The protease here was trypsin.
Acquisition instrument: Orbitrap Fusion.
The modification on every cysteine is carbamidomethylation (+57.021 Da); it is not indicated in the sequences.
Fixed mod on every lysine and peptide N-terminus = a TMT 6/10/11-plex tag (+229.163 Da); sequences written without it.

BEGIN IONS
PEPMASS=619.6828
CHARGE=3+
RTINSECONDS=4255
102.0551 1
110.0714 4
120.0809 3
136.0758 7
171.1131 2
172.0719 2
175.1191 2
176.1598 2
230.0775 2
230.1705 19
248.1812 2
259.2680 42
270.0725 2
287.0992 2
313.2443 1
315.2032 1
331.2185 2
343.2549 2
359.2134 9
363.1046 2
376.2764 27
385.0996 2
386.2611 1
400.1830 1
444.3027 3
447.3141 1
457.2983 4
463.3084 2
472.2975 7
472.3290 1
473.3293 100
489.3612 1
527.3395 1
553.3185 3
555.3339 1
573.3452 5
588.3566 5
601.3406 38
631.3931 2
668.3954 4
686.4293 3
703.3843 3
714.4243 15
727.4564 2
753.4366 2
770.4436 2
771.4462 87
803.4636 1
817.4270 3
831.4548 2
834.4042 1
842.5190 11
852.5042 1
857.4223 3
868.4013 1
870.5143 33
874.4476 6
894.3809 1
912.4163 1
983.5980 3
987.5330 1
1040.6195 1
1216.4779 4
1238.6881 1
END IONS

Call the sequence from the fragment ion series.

The precursor's neutral mass is 1856.027 Da, given m/z 619.6828 and charge 3+.

The y series is read from the C-terminus and starts from water plus a proton (19.018):
y1 376.2764: +357.2586 = K(+229.16)
y2 473.3293: +97.0529 = P
y3 588.3566: +115.0273 = D
y4 703.3843: +115.0277 = D
y5 817.4270: +114.0427 = N
y6 874.4476: +57.0206 = G
y7 987.5330: +113.0854 = L/I
Subtract the last y ion from the whole peptide (MH+): 869.50 = an unresolved gap

The b ladder begins at 1.007 (a proton) and is read from the N-terminus:
b1 359.2134: +358.2061 = E with the terminal +229.16
b2 472.2975: +113.0841 = L/I
b3 601.3406: +129.0431 = E
b4 714.4243: +113.0837 = L/I
b5 771.4462: +57.0219 = G
b6 870.5143: +99.0681 = V
b7 983.5980: +113.0837 = L/I
b8 1040.6195: +57.0215 = G

The matched peptide is EIEIGVLGNDDPK, calculated mass 1856.030 Da. Telling L from I takes more than these masses.

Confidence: very high
Identified fragments: 376.2764: y1+, 473.3293: y2+, 588.3566: y3+, 703.3843: y4+, 817.4270: y5+, 874.4476: y6+, 987.5330: y7+, 359.2134: b1+, 472.2975: b2+, 601.3406: b3+, 714.4243: b4+, 771.4462: b5+, 870.5143: b6+, 983.5980: b7+, 1040.6195: b8+, 857.4223: y6-NH3+, 1238.6881: y10-H2O+, 753.4366: b5-H2O+, 852.5042: b6-H2O+, 331.2185: a1+, 444.3027: a2+, 573.3452: a3+, 686.4293: a4+, 842.5190: a6+, 171.1131: int(IG), 172.0719: int(GN), 230.0775: int(ND), 287.0992: int(GND), 400.1830: int(LGND), 102.0551: immonium E, 230.1705: whole tag